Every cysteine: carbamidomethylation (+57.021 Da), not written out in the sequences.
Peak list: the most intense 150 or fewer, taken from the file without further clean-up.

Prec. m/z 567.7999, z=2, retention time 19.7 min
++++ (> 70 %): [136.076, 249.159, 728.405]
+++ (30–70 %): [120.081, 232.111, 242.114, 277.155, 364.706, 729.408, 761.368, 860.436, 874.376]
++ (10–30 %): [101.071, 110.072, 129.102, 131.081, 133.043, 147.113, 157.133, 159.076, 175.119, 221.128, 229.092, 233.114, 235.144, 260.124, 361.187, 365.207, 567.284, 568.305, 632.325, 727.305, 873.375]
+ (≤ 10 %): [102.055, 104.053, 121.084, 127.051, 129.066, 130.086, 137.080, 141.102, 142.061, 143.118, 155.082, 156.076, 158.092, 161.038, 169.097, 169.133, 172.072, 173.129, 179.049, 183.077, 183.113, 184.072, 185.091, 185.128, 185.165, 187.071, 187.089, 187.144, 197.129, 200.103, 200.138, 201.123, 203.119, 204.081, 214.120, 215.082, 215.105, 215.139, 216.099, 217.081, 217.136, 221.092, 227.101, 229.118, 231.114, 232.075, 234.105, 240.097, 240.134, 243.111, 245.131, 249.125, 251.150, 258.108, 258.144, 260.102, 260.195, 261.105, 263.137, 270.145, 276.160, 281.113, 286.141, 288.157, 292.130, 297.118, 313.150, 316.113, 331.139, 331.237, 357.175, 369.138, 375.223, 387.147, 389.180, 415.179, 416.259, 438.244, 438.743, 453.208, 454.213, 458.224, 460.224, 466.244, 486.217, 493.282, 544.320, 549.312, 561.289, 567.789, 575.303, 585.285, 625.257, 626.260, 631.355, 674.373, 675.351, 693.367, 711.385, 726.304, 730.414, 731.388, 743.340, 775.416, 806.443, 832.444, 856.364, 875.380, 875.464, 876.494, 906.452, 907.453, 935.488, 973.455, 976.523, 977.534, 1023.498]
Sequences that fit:
  SATFPSQIQR	99%
Modifications: none; Molecular formula: C49H79N15O16; Monoisotopic mass: 1133.5829 Da; Share of listed intensity explained: 26%; Bonds covered: 7 of 9; Neutral mass: 1133.585 Da
Interpreted peaks:
mz,ion
175.12,y1
416.26,y3
544.32,y4
631.36,y5
728.41,y6
364.71,y6++
438.24,y7++
976.52,y8
159.08,b2
260.12,b3
158.09,y1-NH3
711.39,y6-NH3
242.11,b3-H2O
389.18,b4-H2O
131.08,a2
313.15,internal PSQ
101.07,Imm-Q
120.08,Imm-F
121.08,Imm-F isotope
365.21,y6++ isotope
438.74,y7++ isotope
729.41,y6 isotope
730.41,y6 2nd isotope
977.53,y8 isotope

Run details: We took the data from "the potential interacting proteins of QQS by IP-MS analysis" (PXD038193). Species sampled: Arabidopsis thaliana. Sample details: material: anthers; time: flower stage 12-15; genotype: QQS overexpression (35S:QQS-Flag); extract: anti-FLAG immunoprecipitation. The proteins underwent trypsin digestion. The spectra come from LTQ, and fragmentation was by HCD.